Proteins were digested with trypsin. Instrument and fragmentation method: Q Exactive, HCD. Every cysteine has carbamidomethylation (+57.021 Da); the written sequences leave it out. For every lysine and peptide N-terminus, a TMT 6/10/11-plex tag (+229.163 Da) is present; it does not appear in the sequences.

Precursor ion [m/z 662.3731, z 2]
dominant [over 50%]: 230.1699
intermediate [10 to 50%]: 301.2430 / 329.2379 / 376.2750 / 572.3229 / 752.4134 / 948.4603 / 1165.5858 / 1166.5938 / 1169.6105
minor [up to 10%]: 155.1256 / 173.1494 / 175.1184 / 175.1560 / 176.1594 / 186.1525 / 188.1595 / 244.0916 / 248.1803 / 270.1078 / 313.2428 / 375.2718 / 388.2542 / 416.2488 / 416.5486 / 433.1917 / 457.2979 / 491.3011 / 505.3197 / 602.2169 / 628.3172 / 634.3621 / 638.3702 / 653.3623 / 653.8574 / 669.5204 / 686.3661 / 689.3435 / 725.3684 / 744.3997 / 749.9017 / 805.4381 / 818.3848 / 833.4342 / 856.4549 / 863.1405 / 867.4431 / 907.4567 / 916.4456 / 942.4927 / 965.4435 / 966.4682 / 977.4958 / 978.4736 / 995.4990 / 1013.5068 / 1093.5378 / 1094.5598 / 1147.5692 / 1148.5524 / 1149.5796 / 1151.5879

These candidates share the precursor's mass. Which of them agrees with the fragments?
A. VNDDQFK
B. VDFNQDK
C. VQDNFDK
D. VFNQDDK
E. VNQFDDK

Answer C: VQDNFDK.

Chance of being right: 90%
Ions assigned:
whole tag 230.1699
internal QD 244.0916
a1 301.2430
b1 329.2379
y1 376.2750
b2 457.2979
y2 491.3011
b3 572.3229
y3 638.3702
prec-H2O^2+ 653.3623
prec-NH3^2+ 653.8574
b4 686.3661
y4 752.4134
a5 805.4381
b5 833.4342
y5 867.4431
b6 948.4603
y6-H2O 977.4958
y6-NH3 978.4736
y6 995.4990